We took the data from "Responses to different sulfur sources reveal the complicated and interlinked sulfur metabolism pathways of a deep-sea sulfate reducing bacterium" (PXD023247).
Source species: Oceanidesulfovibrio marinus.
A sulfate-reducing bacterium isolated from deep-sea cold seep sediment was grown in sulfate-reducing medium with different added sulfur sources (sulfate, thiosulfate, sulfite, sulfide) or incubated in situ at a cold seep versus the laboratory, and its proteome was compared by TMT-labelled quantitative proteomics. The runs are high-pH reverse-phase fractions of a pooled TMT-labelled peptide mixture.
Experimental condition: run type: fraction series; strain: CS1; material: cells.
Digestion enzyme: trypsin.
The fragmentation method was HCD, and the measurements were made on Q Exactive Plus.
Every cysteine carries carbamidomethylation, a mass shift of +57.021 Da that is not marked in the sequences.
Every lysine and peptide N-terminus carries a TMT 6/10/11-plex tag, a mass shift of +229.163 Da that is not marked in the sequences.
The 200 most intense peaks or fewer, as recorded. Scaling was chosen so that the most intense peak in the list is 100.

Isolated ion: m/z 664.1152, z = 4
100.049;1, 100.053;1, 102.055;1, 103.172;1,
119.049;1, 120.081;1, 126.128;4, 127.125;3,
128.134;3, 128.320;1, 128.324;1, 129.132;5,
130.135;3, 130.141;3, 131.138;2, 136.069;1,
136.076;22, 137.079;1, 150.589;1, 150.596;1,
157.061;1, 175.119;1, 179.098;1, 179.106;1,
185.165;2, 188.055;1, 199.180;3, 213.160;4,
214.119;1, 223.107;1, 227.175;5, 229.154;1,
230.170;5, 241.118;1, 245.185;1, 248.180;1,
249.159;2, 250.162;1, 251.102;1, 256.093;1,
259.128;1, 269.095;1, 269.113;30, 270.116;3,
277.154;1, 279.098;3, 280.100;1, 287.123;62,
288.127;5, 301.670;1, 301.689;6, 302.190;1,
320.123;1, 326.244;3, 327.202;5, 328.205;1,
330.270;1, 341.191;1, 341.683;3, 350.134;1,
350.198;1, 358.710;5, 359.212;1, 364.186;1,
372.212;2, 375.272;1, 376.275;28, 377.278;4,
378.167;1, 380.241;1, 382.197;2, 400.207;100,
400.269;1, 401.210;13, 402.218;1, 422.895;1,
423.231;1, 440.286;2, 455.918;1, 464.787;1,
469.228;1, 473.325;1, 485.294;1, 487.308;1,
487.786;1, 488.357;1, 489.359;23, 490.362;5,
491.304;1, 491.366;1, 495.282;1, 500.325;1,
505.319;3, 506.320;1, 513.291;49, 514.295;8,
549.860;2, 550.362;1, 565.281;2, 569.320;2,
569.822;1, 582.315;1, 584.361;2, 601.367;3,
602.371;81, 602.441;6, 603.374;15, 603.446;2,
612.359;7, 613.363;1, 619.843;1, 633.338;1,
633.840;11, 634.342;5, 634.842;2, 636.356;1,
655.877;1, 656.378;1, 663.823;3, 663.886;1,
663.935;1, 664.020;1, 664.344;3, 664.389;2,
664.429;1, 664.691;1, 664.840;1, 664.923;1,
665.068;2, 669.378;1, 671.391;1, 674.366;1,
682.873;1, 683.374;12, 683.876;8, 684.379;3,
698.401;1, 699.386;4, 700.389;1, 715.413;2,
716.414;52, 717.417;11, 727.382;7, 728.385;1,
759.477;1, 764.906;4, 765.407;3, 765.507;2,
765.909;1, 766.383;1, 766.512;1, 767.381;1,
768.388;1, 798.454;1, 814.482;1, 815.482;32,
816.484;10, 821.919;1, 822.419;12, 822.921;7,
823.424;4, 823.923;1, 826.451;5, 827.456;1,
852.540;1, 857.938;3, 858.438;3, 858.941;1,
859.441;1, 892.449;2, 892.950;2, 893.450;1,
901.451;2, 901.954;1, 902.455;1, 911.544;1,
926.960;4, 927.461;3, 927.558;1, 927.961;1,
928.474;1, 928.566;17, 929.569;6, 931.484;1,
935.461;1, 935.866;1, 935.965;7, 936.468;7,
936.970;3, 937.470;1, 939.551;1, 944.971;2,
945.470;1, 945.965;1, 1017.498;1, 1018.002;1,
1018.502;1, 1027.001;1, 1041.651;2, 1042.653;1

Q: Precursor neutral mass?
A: 2652.432 Da, which is the difference m/z − 1.00728 multiplied by 4.

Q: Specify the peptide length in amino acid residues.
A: Residue count: 17.

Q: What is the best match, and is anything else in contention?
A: GKDNTYEVYDASSYILK
Confidence in the match: near certain

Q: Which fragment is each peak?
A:
376.275  y1
489.359  y2
245.185  y2++
602.441  y3
765.507  y4
852.540  y5
759.477  b3
380.241  b3++
487.786  b5++
569.320  b6++
633.840  b7++
683.374  b8++
764.906  b9++
822.419  b10++
857.938  b11++
901.451  b12++
944.971  b13++
674.366  b8-H2O++
892.449  b12-H2O++
935.965  b13-H2O++
1017.498  b14-H2O++
350.134  YDA internal
364.186  SYI internal
378.167  VYD internal
102.055  immonium E
136.076  immonium Y
230.170  whole tag
126.128  reporter
127.125  reporter
128.134  reporter
129.132  reporter
130.135  reporter
130.141  reporter
131.138  reporter
137.079  immonium Y isotope
377.278  y1 isotope
490.362  y2 isotope
491.366  y2 2nd isotope
569.822  b6++ isotope
603.446  y3 isotope
634.342  b7++ isotope
634.842  b7++ 2nd isotope
683.876  b8++ isotope
684.379  b8++ 2nd isotope
765.407  b9++ isotope
765.909  b9++ 2nd isotope
766.512  y4 isotope
822.921  b10++ isotope
823.424  b10++ 2nd isotope
823.923  b10++ 3rd isotope
858.438  b11++ isotope
858.941  b11++ 2nd isotope
859.441  b11++ 3rd isotope
892.950  b12-H2O++ isotope
893.450  b12-H2O++ 2nd isotope
901.954  b12++ isotope
902.455  b12++ 2nd isotope
936.468  b13-H2O++ isotope
936.970  b13-H2O++ 2nd isotope
937.470  b13-H2O++ 3rd isotope
945.470  b13++ isotope
945.965  b13++ 2nd isotope
1018.002  b14-H2O++ isotope
1018.502  b14-H2O++ 2nd isotope

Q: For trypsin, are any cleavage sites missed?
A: No cut occurred after K2, so the count is 1.

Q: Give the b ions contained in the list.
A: b3, b5, b6, b7, b8, b9, b10, b11, b12 and b13.